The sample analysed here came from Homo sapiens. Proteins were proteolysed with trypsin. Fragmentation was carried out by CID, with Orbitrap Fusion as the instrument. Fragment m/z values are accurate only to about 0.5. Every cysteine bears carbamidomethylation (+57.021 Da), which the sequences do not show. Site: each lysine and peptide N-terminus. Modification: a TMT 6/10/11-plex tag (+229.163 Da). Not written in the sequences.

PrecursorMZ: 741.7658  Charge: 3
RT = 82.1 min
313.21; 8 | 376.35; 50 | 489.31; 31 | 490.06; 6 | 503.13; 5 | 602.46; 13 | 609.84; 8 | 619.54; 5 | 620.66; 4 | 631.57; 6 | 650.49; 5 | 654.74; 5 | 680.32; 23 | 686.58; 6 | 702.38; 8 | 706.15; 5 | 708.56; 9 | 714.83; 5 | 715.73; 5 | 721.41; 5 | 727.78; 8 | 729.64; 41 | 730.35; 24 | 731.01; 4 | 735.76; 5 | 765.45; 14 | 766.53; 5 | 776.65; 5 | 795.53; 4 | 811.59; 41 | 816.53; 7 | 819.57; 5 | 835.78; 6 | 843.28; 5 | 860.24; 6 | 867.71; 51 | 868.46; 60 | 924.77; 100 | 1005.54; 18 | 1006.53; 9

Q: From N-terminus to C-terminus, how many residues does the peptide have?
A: The peptide is 15 residues long.

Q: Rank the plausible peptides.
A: FTDVAEIPAWVYLLK (99%)

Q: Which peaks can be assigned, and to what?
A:
m/z 376.35: y1
m/z 489.31: y2
m/z 602.46: y3
m/z 765.45: y4
m/z 609.84: y8²⁺
m/z 731.01: y10²⁺
m/z 1005.54: b7
m/z 680.32: b10²⁺
m/z 729.64: b11²⁺
m/z 811.59: b12²⁺
m/z 868.46: b13²⁺
m/z 924.77: b14²⁺
m/z 1006.53: b7 isotope